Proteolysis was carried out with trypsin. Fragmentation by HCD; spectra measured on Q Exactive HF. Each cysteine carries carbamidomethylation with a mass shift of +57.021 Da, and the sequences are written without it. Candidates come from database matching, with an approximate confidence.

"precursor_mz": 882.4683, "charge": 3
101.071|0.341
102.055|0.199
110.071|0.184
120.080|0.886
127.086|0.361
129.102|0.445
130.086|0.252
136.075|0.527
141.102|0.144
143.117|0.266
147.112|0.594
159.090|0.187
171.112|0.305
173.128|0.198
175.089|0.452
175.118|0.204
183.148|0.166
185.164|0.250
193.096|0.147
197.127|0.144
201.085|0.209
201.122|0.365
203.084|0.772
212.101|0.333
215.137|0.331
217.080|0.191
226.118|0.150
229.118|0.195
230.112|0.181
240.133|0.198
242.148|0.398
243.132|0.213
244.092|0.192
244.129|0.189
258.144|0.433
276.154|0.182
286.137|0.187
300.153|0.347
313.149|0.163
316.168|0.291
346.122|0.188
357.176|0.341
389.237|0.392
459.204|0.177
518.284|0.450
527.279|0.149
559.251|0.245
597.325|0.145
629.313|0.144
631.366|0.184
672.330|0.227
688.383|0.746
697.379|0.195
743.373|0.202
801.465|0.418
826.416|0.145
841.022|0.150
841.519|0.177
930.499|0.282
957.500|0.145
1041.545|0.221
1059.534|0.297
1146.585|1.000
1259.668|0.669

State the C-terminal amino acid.
Lysine (K)

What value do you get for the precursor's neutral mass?
2644.383 Da, from (m/z − 1.00728) × 3.

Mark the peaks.
ion	m/z
y1	147.112
y2	276.154
y3	389.237
y4	518.284
y5	631.366
y6	688.383
y7	801.465
y8	930.499
y10	1146.585
y11	1259.668
b2	203.084
b3	316.168
b5	559.251
b6	672.330
b7	743.373
b9	957.500
y1-18	129.102
y1-17	130.086
y2-18	258.144
y9-18	1041.545
b8-18	826.416
a2	175.089
int(IG-28)	143.117
int(IG)	171.112
int(TV-28)	173.128
int(TL-18)	197.127
int(TV)	201.122
int(TAG-18)	212.101
int(TL)	215.137
int(SE)	217.080
int(DI)	229.118
int(TAG)	230.112
int(LQ)	242.148
int(EI)	243.132
int(QD)	244.092
int(DIA)	300.153
int(SEE)	346.122
int(LQD)	357.176
int(ISEE)	459.204
imm. Q	101.071
imm. E	102.055

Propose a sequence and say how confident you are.
AMLQDIATLTAGTVISEEIGLELEK
Confidence: 0.99
Other candidates: -

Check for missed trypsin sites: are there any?
Count: 0.

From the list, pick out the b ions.
b2, b3, b5, b6, b7 and b9.

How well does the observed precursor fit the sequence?
The m/z should be 882.4700 in theory, so the error is -1.9 ppm.